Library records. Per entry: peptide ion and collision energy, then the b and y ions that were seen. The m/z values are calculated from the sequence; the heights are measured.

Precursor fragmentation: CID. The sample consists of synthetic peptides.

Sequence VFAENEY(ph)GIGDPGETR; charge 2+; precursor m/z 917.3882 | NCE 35
276.17	4 = y2
447.22	2 = b4
462.23	2 = y4
559.28	100 = y5
561.27	2 = b5
674.31	14 = y6
690.31	3 = b6
694.28	1 = y12^2
731.33	41 = y7
758.80	3 = y13^2
794.32	9 = y14^2
844.42	7 = y8
867.85	9 = y15^2
901.44	20 = y9
933.34	6 = b7
990.36	4 = b8
1103.44	23 = b9
1144.47	14 = y10
1160.47	7 = b10
1273.51	3 = y11
1275.49	57 = b11
1387.55	10 = y12
1516.60	2 = y13
1558.61	4 = b14
1587.63	1 = y14
1659.66	1 = b15

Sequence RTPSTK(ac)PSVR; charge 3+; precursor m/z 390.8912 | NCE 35
229.64	28 = y4^2
314.69	5 = y5^2
357.20	50 = b6^2
361.22	2 = y3
365.22	3 = y6^2
442.24	2 = b4
458.27	100 = y4
498.78	1 = b9^2
507.78	1 = y9^2
543.29	3 = b5
628.38	2 = y5
713.39	8 = b6

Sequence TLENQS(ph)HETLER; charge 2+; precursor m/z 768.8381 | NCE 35
215.14	2 = b2
304.16	42 = y2
344.18	8 = b3
417.25	43 = y3
445.67	5 = b7^2
458.22	26 = b4
476.20	4 = y7^2
510.20	1 = b8^2
518.29	100 = y4
540.23	13 = y8^2
586.28	43 = b5
597.25	84 = y9^2
647.34	61 = y5
661.77	72 = y10^2
681.78	3 = b11^2
718.31	36 = y11^2
753.28	1 = b6
784.39	60 = y6
890.34	10 = b7
951.39	49 = y7
1019.38	45 = b8
1079.45	4 = y8
1120.43	16 = b9
1193.49	40 = y9
1233.51	16 = b10
1322.54	3 = y10
1362.56	34 = b11

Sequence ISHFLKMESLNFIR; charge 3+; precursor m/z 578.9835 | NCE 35
288.20	4 = y2
338.18	11 = b3
429.24	7 = b7^2
435.27	19 = y3
485.25	19 = b4
493.76	19 = b8^2
505.26	7 = y8^2
537.28	7 = b9^2
549.31	44 = y4
569.31	22 = y9^2
593.82	15 = b10^2
598.33	11 = b5
625.85	41 = y10^2
650.84	7 = b11^2
662.40	15 = y5
699.38	100 = y11^2
724.37	7 = b12^2
726.43	7 = b6
749.43	37 = y6
767.91	56 = y12^2
780.92	4 = b13^2
811.43	26 = y13^2
878.47	15 = y7
1009.51	11 = y8

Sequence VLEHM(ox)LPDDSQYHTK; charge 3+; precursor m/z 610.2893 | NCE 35
213.16	16 = b2
240.13	1 = b4^2
248.16	12 = y2
274.64	3 = y4^2
338.67	4 = y5^2
342.20	3 = b3
370.19	6 = b6^2
382.19	24 = y6^2
385.22	10 = y3
418.72	3 = b7^2
439.70	37 = y7^2
476.23	10 = b8^2
479.26	7 = b4
497.22	7 = y8^2
533.75	42 = b9^2
545.74	100 = y9^2
548.28	43 = y4
577.26	54 = b10^2
602.29	13 = y10^2
626.30	12 = b5
641.29	10 = b11^2
675.80	16 = y11^2
676.34	28 = y5
722.82	6 = b12^2
739.38	87 = b6
744.33	51 = y12^2
763.37	22 = y6
791.35	51 = b13^2
808.85	73 = y13^2
836.43	3 = b7
841.88	12 = b14^2
865.40	22 = y14^2
878.40	19 = y7
951.46	30 = b8
993.43	13 = y8
1066.49	15 = b9
1090.48	21 = y9
1203.56	1 = y10
1444.64	1 = b12

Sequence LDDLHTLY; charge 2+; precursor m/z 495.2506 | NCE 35
182.08	49 = y1
229.12	16 = b2
295.17	19 = y2
344.15	6 = b3
348.17	4 = b6^2
396.21	9 = y3
404.71	20 = b7^2
438.71	6 = y7^2
457.23	2 = b4
533.27	6 = y4
594.29	8 = b5
646.36	5 = y5
695.34	17 = b6
761.38	40 = y6
808.42	100 = b7
876.41	14 = y7

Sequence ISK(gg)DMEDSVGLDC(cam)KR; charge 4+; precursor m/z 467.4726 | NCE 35
175.12	2 = y1
201.12	5 = b2
232.13	7 = y3^2
279.65	2 = b4^2
289.64	2 = y4^2
303.21	1 = y2
345.17	4 = b5^2
346.18	2 = y5^2
350.51	3 = y9^3
374.69	24 = y6^2
393.52	2 = y10^3
409.69	12 = b6^2
424.23	16 = y7^2
437.20	11 = y11^3
443.26	3 = b3
510.72	3 = b8^2
525.26	53 = y9^2
556.26	43 = y13^3
558.29	5 = b4
560.25	4 = b9^2
564.92	2 = b14^3
578.27	6 = y4
585.27	100 = y14^3
588.76	7 = b10^2
589.78	31 = y10^2
645.31	1 = b11^2
655.30	4 = y11^2
689.33	3 = b5
702.82	3 = b12^2
712.81	4 = y12^2
748.38	4 = y6
818.37	1 = b6

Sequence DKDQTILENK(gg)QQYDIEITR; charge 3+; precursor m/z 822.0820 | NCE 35
244.13	4 = b2
276.17	10 = y2
316.19	4 = y5^2
351.18	2 = b6^2
359.16	11 = b3
373.71	5 = y6^2
389.25	18 = y3
407.72	4 = b7^2
455.24	6 = y7^2
472.24	4 = b8^2
487.21	11 = b4
518.29	43 = y4
519.27	13 = y8^2
529.26	2 = b9^2
583.30	13 = y9^2
588.26	8 = b5
631.38	47 = y5
650.33	17 = b10^2
701.35	48 = b6
704.36	41 = y10^2
714.36	18 = b11^2
746.40	70 = y6
761.39	79 = y11^2
778.39	46 = b12^2
814.43	17 = b7
825.91	3 = y12^2
859.92	7 = b13^2
882.45	100 = y13^2
909.47	80 = y7
917.43	28 = b14^2
938.99	32 = y14^2
943.47	29 = b8
973.98	15 = b15^2
989.52	33 = y15^2
1037.53	47 = y8
1038.50	40 = b16^2
1053.54	14 = y16^2
1057.52	13 = b9
1095.04	13 = b17^2
1111.06	42 = y17^2
1145.56	6 = b18^2
1165.58	28 = y9
1175.11	2 = y18^2
1299.65	12 = b10
1427.71	2 = b11
1521.77	3 = y11

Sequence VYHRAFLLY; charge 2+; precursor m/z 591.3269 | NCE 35
182.08	3 = y1
263.14	2 = b2
295.17	12 = y2
387.71	5 = b6^2
400.20	3 = b3
408.25	3 = y3
444.25	31 = b7^2
460.26	26 = y7^2
500.79	100 = b8^2
541.79	8 = y8^2
555.32	2 = y4
556.30	4 = b4
627.34	4 = b5
774.40	13 = b6
782.46	6 = y6
887.49	28 = b7
919.51	10 = y7
1000.57	8 = b8

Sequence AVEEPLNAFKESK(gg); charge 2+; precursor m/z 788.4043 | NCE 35
261.16	8 = y1
300.16	6 = b3
348.19	11 = y2
429.20	12 = b4
469.24	1 = y7^2
477.23	4 = y3
525.78	2 = y8^2
526.25	2 = b5
574.31	36 = y9^2
605.33	25 = y4
614.81	1 = b11^2
639.33	24 = b6
658.33	2 = b12^2
703.35	29 = y11^2
752.39	36 = y5
753.38	17 = b7
823.43	22 = y6
824.41	16 = b8
937.47	21 = y7
971.48	12 = b9
1050.56	6 = y8
1099.58	5 = b10
1147.61	100 = y9
1228.62	14 = b11
1276.65	10 = y10
1315.65	15 = b12
1405.70	4 = y11

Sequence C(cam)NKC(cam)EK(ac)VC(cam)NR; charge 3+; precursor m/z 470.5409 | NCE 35
175.12	2 = y1
225.10	5 = y3^2
275.08	17 = b2
282.11	3 = b4^2
289.16	11 = y2
346.63	4 = b5^2
359.69	12 = y5^2
403.18	4 = b3
424.21	3 = y6^2
431.68	82 = b6^2
449.19	100 = y3
481.22	11 = b7^2
504.22	7 = y7^2
548.26	74 = y4
561.23	4 = b8^2
563.21	4 = b4
568.27	28 = y8^2
618.25	2 = b9^2
625.29	15 = y9^2
692.25	14 = b5
718.37	10 = y5
847.41	2 = y6
862.35	5 = b6
961.42	3 = b7